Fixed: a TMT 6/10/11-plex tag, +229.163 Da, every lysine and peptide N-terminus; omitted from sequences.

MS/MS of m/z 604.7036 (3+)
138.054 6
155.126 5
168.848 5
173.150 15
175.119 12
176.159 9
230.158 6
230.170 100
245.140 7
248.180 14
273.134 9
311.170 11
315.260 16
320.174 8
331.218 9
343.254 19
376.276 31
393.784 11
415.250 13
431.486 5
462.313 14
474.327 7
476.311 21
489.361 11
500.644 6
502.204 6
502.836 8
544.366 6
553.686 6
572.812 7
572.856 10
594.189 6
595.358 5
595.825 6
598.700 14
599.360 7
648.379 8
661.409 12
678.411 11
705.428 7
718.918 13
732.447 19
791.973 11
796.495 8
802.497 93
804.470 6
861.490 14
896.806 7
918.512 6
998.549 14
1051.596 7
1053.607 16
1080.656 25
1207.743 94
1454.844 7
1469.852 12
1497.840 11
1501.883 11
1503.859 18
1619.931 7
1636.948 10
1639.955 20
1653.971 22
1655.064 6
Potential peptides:
1. LNKHEENLK: secure, 99%
Modified residues: only the fixed ones | Chemical formula: C72[13C]12H141N18[15N]3O22 | Precursor error: +0.9 ppm | Matched intensity: 34% | Bond coverage: 7 of 8 | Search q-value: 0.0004 | Residues whose order the peaks leave open: E6-N7
Peak identities:
376.276  y1
489.361  y2
732.447  y4
861.490  y5
998.549  y6
678.411  y7 2+
1469.852  y8
343.254  b1
476.311  b4 2+
1080.656  b5
718.918  b8 2+
315.260  a1
598.700  parent-H2O 3+
230.170  intact tag

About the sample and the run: The sample originates from Canis lupus familiaris. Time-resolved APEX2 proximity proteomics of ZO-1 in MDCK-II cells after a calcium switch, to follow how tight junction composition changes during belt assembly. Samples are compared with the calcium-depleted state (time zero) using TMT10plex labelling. Peptides were produced with trypsin as the protease. The mass spectrometer was Orbitrap Fusion Lumos.